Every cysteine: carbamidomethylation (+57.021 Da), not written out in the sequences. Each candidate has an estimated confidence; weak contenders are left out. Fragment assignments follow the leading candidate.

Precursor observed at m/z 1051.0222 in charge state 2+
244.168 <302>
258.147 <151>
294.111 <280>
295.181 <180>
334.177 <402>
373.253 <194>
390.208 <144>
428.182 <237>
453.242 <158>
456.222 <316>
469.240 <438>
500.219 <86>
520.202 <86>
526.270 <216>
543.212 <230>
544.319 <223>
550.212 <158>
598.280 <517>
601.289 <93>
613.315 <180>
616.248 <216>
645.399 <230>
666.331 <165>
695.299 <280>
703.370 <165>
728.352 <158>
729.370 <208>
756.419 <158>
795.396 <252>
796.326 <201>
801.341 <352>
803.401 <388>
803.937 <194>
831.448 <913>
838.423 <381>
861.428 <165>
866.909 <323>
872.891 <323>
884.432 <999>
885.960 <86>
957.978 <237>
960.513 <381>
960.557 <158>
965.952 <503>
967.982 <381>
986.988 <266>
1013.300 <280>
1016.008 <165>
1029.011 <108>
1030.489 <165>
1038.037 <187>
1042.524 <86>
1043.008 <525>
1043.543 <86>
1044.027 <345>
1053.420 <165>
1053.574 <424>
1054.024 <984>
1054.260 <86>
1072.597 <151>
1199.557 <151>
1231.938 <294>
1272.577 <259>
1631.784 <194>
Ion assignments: y4 at 544.32 | y6 +WT at 831.45 | y9 +LGA at 1072.60 | y15^2 at 884.43 | y16^2 +Y at 965.95 | b3 +AVY at 334.18 | b5 +YT at 598.28 | b11 at 1199.56 | b6-H2O at 695.30 | precursor-NH3^2 at 1042.52 | int YYT at 428.18
Match: AVYYTDSTQLGAWTHLFK
Certainty: good
Alternative assignments: none found
Modified residues: none
Chemical formula: C99H141N23O28
Mass error: -0.9 ppm
Matched intensity: 26%
Order not shown by the fragments: A1-V2, Y4-T5, D6-Q9, L10-G11, W13-T14, H15-K18

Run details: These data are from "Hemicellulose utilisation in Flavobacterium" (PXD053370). Species sampled: Flavobacterium sp. F52. Sample details: strain: DSM2064 (UW101); material: whole cells; medium: minimal A medium with xyloglucan. Cleavage enzyme: trypsin. Data were collected on Orbitrap Fusion.